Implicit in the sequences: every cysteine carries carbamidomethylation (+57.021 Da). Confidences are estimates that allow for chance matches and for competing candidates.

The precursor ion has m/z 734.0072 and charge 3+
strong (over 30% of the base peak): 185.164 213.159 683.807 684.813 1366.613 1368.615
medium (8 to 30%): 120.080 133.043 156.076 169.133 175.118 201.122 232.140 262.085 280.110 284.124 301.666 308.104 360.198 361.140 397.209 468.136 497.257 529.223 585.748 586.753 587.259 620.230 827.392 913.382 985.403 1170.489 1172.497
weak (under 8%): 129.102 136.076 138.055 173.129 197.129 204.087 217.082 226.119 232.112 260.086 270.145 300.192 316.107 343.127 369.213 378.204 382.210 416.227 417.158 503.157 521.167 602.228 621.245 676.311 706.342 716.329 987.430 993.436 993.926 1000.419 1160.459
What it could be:
- VLSGDTCVPVGQCGCLHQGR, probability 99%
Chemical formula: C88H146N30O30S3
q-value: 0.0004
Measured neutral mass: 2199.000 Da
Termini: one end was not made by the enzyme
What each peak is: 175.118 (y1), 232.140 (y2), 360.198 (y3), 497.257 (y4), 827.392 (y7), 987.430 (y8), 1172.497 (y10), 586.753 (y10 2+), 1368.615 (y12), 684.813 (y12 2+), 213.159 (b2), 300.192 (b3), 676.311 (y12-NH3 2+), 913.382 (y16-H2O 2+), 185.164 (a2), 169.133 (int(VP-CO)), 173.129 (int(LS-CO)), 197.129 (int(VP)), 201.122 (int(LS)), 217.082 (int(DT)), 260.086 (int(SGD)), 262.085 (int(TC)), 382.210 (int(PVGQ)), 133.043 (immonium C(cam)), 587.259 (y10 2+ isotope)

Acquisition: The sample derives from Mus musculus. sEVs isolated by ultracentrifugation with an iodixanol cushion; urea lysis, reduction and alkylation, acetone precipitation, trypsin digestion, C18 desalting; label-free LC-MS/MS on a Q Exactive HF. The digest was prepared with trypsin. MS2 spectra: HCD, acquired on Q Exactive HF.